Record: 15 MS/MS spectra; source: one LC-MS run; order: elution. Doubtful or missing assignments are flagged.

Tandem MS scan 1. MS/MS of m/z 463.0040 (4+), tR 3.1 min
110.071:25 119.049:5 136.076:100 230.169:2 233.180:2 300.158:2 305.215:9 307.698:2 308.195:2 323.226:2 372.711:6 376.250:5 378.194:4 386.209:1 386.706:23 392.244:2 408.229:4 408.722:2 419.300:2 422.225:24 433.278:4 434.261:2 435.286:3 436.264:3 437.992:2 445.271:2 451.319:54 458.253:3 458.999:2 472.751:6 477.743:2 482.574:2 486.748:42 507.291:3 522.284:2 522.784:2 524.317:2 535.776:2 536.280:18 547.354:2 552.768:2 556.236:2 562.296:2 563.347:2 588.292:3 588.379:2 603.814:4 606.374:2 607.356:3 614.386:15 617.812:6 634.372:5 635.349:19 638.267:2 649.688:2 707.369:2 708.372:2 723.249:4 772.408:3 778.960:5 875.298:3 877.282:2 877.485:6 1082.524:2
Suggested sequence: (tmtpro)-AMQHAEVYYK(tmtpro) via the M+1 peak
Confidence: near certain
Could also be: none in contention
Identified fragments: 451.319 [y1], 614.386 [y2], 307.698 [y2++], 376.250 [b1], 507.291 [b2], 635.349 [b3], 772.408 [b4], 386.706 [b4++], 422.225 [b5++], 486.748 [b6++], 536.280 [b7++], 617.812 [b8++], 378.194 [b4-NH3++], 477.743 [b6-H2O++], 607.356 [a3], 458.253 [parent-H2O++++], 300.158 [AEV internal], 110.071 [immonium H], 136.076 [immonium Y], 305.215 [whole tag]

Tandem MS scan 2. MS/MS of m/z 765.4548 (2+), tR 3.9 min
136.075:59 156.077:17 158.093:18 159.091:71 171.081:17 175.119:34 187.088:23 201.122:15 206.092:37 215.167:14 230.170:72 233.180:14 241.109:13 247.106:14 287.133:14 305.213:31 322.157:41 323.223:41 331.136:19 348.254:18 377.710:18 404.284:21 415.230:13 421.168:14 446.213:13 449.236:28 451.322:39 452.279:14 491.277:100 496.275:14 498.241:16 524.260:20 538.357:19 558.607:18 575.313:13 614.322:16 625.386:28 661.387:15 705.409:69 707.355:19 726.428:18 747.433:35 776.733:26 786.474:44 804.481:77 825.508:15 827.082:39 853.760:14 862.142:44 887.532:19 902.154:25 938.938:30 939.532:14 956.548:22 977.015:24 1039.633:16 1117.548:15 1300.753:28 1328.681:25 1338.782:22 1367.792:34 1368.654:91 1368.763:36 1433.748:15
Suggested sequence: (tmtpro)-ADITVTSSK(tmtpro)
Confidence: near certain
Could also be: none in contention
Identified fragments: 451.322 [y1], 538.357 [y2], 625.386 [y3], 726.428 [y4], 825.508 [y5], 1039.633 [y7], 491.277 [b2], 705.409 [b4], 804.481 [b5], 786.474 [b5-H2O], 887.532 [b6-H2O], 348.254 [a1], 305.213 [whole tag]

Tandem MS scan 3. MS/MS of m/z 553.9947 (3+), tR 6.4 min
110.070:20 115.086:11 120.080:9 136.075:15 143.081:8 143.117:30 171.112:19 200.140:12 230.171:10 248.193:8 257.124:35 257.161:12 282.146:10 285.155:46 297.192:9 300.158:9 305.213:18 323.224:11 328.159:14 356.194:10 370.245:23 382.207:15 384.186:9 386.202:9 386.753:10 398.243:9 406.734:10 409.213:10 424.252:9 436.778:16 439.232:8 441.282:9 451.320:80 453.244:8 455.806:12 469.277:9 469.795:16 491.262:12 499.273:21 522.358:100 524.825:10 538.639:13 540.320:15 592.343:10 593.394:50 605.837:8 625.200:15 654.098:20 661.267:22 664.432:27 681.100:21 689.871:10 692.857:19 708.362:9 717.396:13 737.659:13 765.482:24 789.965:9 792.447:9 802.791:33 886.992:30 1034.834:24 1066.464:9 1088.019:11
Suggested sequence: GLNLAANAAVTAAAK(tmtpro)
Confidence: near certain
Could also be: none in contention
Identified fragments: 451.320 [y1], 522.358 [y2], 593.394 [y3], 664.432 [y4], 765.482 [y5], 171.112 [b2], 285.155 [b3], 398.243 [b4], 469.277 [b5], 540.320 [b6], 708.362 [b8-NH3], 143.117 [a2], 257.161 [a3], 370.245 [a4], 441.282 [a5], 257.124 [AAN internal], 328.159 [AANA internal], 356.194 [NAAV internal], 305.213 [whole tag]

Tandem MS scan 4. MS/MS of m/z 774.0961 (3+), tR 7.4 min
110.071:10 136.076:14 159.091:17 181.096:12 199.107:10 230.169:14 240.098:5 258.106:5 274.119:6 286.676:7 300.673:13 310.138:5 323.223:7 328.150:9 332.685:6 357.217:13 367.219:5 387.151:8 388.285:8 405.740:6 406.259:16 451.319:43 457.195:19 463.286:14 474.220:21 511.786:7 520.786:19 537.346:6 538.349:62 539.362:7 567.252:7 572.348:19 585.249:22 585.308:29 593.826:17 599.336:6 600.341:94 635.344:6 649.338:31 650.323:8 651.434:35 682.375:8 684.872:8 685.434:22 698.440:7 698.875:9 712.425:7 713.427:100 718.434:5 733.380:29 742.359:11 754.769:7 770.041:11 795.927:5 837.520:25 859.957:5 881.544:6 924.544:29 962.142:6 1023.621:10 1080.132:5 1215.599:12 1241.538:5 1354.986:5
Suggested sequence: (tmtpro)-TGHIPTEEQVSWLSK(tmtpro)
Confidence: near certain
Could also be: none in contention
Identified fragments: 451.319 [y1], 538.349 [y2], 651.434 [y3], 837.520 [y4], 924.544 [y5], 1023.621 [y6], 406.259 [b1], 463.286 [b2], 600.341 [b3], 300.673 [b3++], 713.427 [b4], 357.217 [b4++], 405.740 [b5++], 520.786 [b7++], 585.308 [b8++], 649.338 [b9++], 698.875 [b10++], 795.927 [y11-NH3++], 511.786 [b7-H2O++], 733.380 [b11-H2O++], 572.348 [a3], 685.434 [a4], 181.096 [PT-H2O internal], 199.107 [PT internal], 240.098 [EQ-H2O internal], 258.106 [EQ internal], 274.119 [SW internal], 310.138 [PTE-H2O internal], 328.150 [PTE internal], 387.151 [EEQ internal], 457.195 [PTEE internal], 585.249 [PTEEQ internal], 110.071 [immonium H], 159.091 [immonium W]

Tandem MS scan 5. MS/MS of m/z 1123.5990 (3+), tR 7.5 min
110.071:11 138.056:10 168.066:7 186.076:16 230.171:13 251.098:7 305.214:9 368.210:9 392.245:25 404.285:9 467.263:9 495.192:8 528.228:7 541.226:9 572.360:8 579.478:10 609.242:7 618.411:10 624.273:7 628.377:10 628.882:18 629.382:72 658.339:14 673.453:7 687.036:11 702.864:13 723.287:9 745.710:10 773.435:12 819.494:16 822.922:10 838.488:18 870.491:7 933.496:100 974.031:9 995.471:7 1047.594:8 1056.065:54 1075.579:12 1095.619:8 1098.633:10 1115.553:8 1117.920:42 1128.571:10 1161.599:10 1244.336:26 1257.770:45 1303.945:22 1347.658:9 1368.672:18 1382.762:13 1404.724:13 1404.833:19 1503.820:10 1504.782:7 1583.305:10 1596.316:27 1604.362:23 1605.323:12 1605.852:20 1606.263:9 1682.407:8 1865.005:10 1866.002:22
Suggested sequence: (tmtpro)-SLLSNVEGDNAVPMQHN(deam)NRPTQPLK(tmtpro)
Confidence: likely
Could also be: (tmtpro)-SLLSNVEGDNAVPMQHNN(deam)RPTQPLK(tmtpro) (long shot)
The site of the modification is ambiguous.
Identified fragments, taking the likeliest candidate: 572.360 [y7++], 1257.770 [y8], 629.382 [y8++], 1866.002 [y13], 933.496 [y13++], 1075.579 [y16++], 1161.599 [y18++], 392.245 [b1], 618.411 [b3], 819.494 [b5], 1047.594 [b7], 1404.724 [b11], 1503.820 [b12], 974.031 [y14-H2O++], 1117.920 [parent-NH3+++], 495.192 [QHN(deam)N internal], 609.242 [PMQHN(deam) internal], 723.287 [PMQHN(deam)N internal], 110.071 [immonium H], 305.214 [whole tag]

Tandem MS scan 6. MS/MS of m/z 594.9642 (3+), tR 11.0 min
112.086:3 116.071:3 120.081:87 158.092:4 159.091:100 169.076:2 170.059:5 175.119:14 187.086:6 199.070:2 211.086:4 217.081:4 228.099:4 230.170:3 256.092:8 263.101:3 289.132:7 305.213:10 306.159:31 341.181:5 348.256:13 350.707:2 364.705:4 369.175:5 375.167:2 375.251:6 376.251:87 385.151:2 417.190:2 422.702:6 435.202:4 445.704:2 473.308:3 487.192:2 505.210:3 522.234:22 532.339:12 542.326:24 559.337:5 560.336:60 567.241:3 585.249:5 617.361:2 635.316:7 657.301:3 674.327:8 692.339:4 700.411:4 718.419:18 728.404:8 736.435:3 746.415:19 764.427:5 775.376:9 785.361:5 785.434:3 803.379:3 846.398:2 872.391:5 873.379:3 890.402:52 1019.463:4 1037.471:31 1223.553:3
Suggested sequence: (tmtpro)-APSWFDT(-h2o)GLSEMR
Confidence: likely
Could also be: (tmtpro)-APSWFD(-h2o)TGLSEMR (long shot)
The site of the modification is ambiguous.
Identified fragments, taking the likeliest candidate: 175.119 [y1], 306.159 [y2], 435.202 [y3], 522.234 [y4], 635.316 [y5], 692.339 [y6], 775.376 [y7], 890.402 [y8], 445.704 [y8++], 1037.471 [y9], 1223.553 [y10], 376.251 [b1], 473.308 [b2], 560.336 [b3], 746.415 [b4], 158.092 [y1-NH3], 289.132 [y2-NH3], 417.190 [y3-H2O], 505.210 [y4-NH3], 674.327 [y6-H2O], 872.391 [y8-H2O], 873.379 [y8-NH3], 1019.463 [y9-H2O], 542.326 [b3-H2O], 728.404 [b4-H2O], 348.256 [a1], 532.339 [a3], 718.419 [a4], 199.070 [DT(-h2o) internal], 217.081 [SE internal], 256.092 [DT(-h2o)G internal], 263.101 [FD internal], 341.181 [T(-h2o)GLS internal], 369.175 [DT(-h2o)GL internal], 112.086 [immonium R-NH3], 120.081 [immonium F], 159.091 [immonium W], 305.213 [whole tag]

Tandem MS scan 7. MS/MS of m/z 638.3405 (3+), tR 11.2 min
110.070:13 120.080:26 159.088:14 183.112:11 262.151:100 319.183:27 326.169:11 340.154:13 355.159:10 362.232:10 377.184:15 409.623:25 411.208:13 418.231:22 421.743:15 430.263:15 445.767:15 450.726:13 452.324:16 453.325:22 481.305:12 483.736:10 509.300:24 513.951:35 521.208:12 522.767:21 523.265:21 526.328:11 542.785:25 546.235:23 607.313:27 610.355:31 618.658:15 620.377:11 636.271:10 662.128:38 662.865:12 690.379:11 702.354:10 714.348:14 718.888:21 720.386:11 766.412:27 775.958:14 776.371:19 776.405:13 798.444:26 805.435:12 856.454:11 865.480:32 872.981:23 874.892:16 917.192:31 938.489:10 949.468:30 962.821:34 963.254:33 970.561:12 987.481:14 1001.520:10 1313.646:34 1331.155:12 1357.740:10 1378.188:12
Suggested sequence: (tmtpro)-GFQEVVTPN(deam)IFNSR
Confidence: toss-up
Could also be: (tmtpro)-GFQEVVTPNIFN(deam)SR (toss-up)
The site of the modification is ambiguous.
Identified fragments, taking the likeliest candidate: 262.151 [y2], 523.265 [y4], 949.468 [y8], 776.405 [y13++], 362.232 [b1], 509.300 [b2], 766.412 [b4], 865.480 [b5], 481.305 [a2], 326.169 [PN(deam)I internal], 120.080 [immonium F]

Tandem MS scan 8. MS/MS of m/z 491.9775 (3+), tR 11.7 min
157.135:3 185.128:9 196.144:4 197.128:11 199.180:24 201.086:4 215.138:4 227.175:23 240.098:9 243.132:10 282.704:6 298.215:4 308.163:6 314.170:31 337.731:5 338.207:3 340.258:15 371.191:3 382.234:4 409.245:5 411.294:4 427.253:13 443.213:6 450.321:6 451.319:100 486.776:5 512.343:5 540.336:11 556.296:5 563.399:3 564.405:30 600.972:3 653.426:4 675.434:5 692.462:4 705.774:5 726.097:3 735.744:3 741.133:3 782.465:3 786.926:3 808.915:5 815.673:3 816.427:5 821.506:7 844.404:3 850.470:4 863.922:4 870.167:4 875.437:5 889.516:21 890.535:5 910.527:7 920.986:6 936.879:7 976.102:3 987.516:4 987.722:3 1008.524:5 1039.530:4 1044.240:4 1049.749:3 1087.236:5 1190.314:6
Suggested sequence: ILLAELEQLK(tmtpro)
Confidence: near certain
Could also be: none in contention
Identified fragments: 451.319 [y1], 564.405 [y2], 282.704 [y2++], 692.462 [y3], 821.506 [y4], 227.175 [b2], 340.258 [b3], 411.294 [b4], 540.336 [b5], 653.426 [b6], 782.465 [b7], 910.527 [b8], 675.434 [y3-NH3], 199.180 [a2], 512.343 [a5], 157.135 [LA-CO internal], 185.128 [LA internal], 201.086 [AE internal], 215.138 [EL-CO internal], 243.132 [EL internal], 298.215 [LLA internal], 314.170 [LAE internal], 371.191 [LEQ internal], 427.253 [LLAE internal], 443.213 [AELE internal]

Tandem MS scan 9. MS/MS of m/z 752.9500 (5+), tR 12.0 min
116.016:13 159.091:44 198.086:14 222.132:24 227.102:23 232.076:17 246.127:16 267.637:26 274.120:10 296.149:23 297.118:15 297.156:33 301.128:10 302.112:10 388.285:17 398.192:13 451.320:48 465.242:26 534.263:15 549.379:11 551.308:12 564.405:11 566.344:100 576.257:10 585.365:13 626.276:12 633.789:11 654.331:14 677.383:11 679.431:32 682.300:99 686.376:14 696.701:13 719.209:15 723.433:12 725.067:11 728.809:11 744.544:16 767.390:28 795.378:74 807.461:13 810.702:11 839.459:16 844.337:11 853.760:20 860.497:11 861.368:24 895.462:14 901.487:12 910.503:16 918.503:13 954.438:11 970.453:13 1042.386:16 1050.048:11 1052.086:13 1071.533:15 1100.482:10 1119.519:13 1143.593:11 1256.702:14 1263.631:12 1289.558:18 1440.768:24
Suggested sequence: (tmtpro)-C(cam)C(cam)GLVN(-nh3)GAADWGNNFQHYPELC(cam)AC(cam)LDK(tmtpro)
Confidence: long shot
Could also be: none in contention
Identified fragments: 451.320 [y1], 566.344 [y2], 679.431 [y3], 839.459 [y4], 910.503 [y5], 465.242 [b1], 682.300 [b3], 795.378 [b4], 1119.519 [b8], 1289.558 [b20++], 297.118 [N(-nh3)GAA internal], 576.257 [FQHY internal], 159.091 [immonium W]

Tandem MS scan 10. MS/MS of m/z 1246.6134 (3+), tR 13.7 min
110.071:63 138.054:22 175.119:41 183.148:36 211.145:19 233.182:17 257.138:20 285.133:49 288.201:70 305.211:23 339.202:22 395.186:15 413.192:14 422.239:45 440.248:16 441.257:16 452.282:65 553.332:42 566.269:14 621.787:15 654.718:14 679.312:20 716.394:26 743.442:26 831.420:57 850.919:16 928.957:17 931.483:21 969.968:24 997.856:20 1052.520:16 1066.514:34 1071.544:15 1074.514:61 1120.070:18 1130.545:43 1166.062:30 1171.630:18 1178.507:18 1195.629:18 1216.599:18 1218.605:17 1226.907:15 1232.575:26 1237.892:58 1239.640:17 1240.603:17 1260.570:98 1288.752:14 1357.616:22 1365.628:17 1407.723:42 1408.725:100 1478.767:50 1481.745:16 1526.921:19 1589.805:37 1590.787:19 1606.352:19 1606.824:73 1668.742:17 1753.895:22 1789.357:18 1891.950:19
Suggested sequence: (tmtpro)-FTYDQDGEPIQTFHFQAPTMATYQVVELR via the M+1 peak
Confidence: very likely
Could also be: none in contention
Identified fragments: 175.119 [y1], 288.201 [y2], 743.442 [y6], 1407.723 [y12], 1478.767 [y13], 1606.824 [y14], 1753.895 [y15], 452.282 [b1], 553.332 [b2], 716.394 [b3], 831.420 [b4], 1074.514 [b6], 1260.570 [b8], 1357.616 [b9], 1589.805 [y14-NH3], 1232.575 [a8], 1240.603 [parent-NH3+++], 183.148 [PI-CO internal], 211.145 [PI internal], 257.138 [FH-CO internal], 285.133 [FH internal], 339.202 [PIQ internal], 413.192 [HFQ internal], 440.248 [PIQT internal], 110.071 [immonium H], 1408.725 [y12 isotope]

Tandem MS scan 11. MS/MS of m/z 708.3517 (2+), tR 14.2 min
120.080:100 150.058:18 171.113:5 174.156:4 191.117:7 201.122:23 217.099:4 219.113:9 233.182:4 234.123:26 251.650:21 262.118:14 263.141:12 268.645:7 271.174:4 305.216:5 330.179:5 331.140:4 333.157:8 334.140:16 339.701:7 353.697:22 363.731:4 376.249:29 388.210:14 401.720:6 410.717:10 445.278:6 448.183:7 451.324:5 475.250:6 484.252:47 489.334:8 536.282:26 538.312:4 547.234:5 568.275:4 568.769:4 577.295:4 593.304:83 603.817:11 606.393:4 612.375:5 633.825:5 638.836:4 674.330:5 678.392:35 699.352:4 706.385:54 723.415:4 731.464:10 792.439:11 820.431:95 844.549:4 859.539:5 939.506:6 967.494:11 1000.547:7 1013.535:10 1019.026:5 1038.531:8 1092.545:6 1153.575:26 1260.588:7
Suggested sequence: (tmtpro)-AC(cam)GLNFADLM
Confidence: near certain
Could also be: none in contention
Identified fragments: 150.058 [y1], 263.141 [y2], 376.249 [b1], 536.282 [b2], 593.304 [b3], 706.385 [b4], 820.431 [b5], 967.494 [b6], 1038.531 [b7], 1153.575 [b8], 678.392 [a4], 792.439 [a5], 939.506 [a6], 699.352 [parent-H2O++], 171.113 [GL internal], 191.117 [FA-CO internal], 219.113 [FA internal], 234.123 [NF-CO internal], 262.118 [NF internal], 331.140 [C(cam)GL internal], 333.157 [NFA internal], 334.140 [FAD internal], 448.183 [NFAD internal], 120.080 [immonium F], 305.216 [whole tag]

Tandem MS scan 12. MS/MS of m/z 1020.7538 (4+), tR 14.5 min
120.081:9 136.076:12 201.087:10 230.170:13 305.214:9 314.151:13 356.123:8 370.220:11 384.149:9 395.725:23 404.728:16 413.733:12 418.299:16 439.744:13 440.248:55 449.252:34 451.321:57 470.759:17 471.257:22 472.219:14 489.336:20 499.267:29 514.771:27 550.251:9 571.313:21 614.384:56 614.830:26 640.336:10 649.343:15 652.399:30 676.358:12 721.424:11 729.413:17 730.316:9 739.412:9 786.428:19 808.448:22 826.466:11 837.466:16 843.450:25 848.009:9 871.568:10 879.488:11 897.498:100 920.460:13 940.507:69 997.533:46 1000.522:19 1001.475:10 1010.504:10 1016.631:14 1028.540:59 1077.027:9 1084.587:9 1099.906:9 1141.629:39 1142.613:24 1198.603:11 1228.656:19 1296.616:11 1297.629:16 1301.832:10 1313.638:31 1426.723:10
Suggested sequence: (tmtpro)-LAYSSAMLSSAESSLDFSQSSSLLN(deam)GGSGPGGDYK(tmtpro)
Confidence: very likely
Could also be: none in contention
Identified fragments: 451.321 [y1], 614.384 [y2], 729.413 [y3], 786.428 [y4], 843.450 [y5], 940.507 [y6], 470.759 [y6++], 997.533 [y7], 499.267 [y7++], 1198.603 [y10], 1313.638 [y11], 1426.723 [y12], 418.299 [b1], 489.336 [b2], 652.399 [b3], 826.466 [b5], 897.498 [b6], 1028.540 [b7], 1141.629 [b8], 1228.656 [b9], 1296.616 [y11-NH3], 721.424 [b4-H2O], 808.448 [b5-H2O], 879.488 [b6-H2O], 201.087 [AE internal], 120.081 [immonium F], 136.076 [immonium Y], 305.214 [whole tag], 1297.629 [y11-NH3 isotope]

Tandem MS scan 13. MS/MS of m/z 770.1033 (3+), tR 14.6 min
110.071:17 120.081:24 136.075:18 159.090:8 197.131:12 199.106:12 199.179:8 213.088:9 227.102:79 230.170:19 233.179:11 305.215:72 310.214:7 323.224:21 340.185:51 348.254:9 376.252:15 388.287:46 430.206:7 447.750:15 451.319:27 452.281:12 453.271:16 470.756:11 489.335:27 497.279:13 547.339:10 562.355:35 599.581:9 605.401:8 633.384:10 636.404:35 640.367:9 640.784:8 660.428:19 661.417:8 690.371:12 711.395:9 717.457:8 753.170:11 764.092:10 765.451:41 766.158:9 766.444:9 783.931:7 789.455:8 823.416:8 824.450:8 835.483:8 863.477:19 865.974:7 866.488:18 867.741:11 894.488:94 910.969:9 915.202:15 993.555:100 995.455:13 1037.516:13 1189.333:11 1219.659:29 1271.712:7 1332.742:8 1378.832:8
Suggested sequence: (tmtpro)-ALFEEVPELLTEAE(-h2o)K(tmtpro)
Confidence: very likely
Could also be: none in contention
Identified fragments: 451.319 [y1], 562.355 [y2], 633.384 [y3], 863.477 [y5], 376.252 [b1], 489.335 [b2], 636.404 [b3], 765.451 [b4], 894.488 [b5], 993.555 [b6], 1219.659 [b8], 1332.742 [b9], 348.254 [a1], 866.488 [a5], 764.092 [parent-H2O+++], 340.185 [PEL internal], 453.271 [PELL internal], 120.081 [immonium F], 305.215 [whole tag]

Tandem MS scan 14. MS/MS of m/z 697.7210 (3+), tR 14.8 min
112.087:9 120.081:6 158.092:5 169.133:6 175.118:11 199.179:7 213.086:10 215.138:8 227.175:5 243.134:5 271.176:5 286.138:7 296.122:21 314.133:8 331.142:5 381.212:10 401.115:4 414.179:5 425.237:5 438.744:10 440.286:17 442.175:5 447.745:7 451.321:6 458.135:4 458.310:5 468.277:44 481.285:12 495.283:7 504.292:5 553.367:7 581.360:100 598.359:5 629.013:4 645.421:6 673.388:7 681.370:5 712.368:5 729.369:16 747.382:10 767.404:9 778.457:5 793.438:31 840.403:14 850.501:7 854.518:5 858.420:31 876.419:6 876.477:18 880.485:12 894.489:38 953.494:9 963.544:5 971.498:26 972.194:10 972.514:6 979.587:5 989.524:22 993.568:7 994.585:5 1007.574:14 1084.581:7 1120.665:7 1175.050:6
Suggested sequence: (tmtpro)-YLPDTLLLE(-h2o)EC(cam)GLLR
Confidence: likely
Could also be: (tmtpro)-YLPDTLLLEE(-h2o)C(cam)GLLR (long shot)
The site of the modification is ambiguous.
Identified fragments, taking the likeliest candidate: 175.118 [y1], 458.310 [y4], 747.382 [y6], 858.420 [y7], 971.498 [y8], 1084.581 [y9], 468.277 [b1], 581.360 [b2], 793.438 [b4], 894.489 [b5], 1007.574 [b6], 1120.665 [b7], 158.092 [y1-NH3], 271.176 [y2-NH3], 729.369 [y6-H2O], 840.403 [y7-H2O], 953.494 [y8-H2O], 876.477 [b5-H2O], 440.286 [a1], 553.367 [a2], 199.179 [LL-CO internal], 213.086 [PD internal], 215.138 [TL internal], 227.175 [LL internal], 296.122 [PDT-H2O internal], 314.133 [PDT internal], 331.142 [C(cam)GL internal], 401.115 [E(-h2o)EC(cam) internal], 458.135 [E(-h2o)EC(cam)G internal], 112.087 [immonium R-NH3]

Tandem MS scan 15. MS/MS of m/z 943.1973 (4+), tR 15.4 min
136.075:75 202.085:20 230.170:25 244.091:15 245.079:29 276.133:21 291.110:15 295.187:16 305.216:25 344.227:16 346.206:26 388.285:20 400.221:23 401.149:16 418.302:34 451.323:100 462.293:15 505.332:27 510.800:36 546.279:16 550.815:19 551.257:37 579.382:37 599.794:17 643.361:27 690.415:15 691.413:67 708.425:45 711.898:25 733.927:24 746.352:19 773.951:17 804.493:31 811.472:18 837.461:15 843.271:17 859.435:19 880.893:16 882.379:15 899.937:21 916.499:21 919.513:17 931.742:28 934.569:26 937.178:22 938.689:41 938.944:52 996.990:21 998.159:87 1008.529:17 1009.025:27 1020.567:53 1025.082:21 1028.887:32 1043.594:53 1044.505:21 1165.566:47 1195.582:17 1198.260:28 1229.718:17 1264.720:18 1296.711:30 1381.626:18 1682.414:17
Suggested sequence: (tmtpro)-LSWIDTLYSNFSYGTDEYDGEGNEEQK(tmtpro) via the M+1 peak
Confidence: very likely
Could also be: none in contention
Identified fragments: 451.323 [y1], 579.382 [y2], 708.425 [y3], 837.461 [y4], 1008.529 [y6], 418.302 [b1], 505.332 [b2], 691.413 [b3], 804.493 [b4], 919.513 [b5], 1020.567 [b6], 1296.711 [b8], 690.415 [y3-H2O], 346.206 [y3-NH3++], 938.689 [parent-NH3++++], 136.075 [immonium Y], 305.216 [whole tag], 938.944 [parent-NH3++++ isotope]

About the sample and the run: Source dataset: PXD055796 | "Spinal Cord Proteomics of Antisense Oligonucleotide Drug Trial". Sample origin: Homo sapiens. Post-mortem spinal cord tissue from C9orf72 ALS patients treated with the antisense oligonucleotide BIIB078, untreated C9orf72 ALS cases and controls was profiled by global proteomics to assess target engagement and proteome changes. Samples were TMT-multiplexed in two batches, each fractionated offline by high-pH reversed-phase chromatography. Protease used: trypsin. Instrument used: Orbitrap Astral. Fragmentation used: HCD.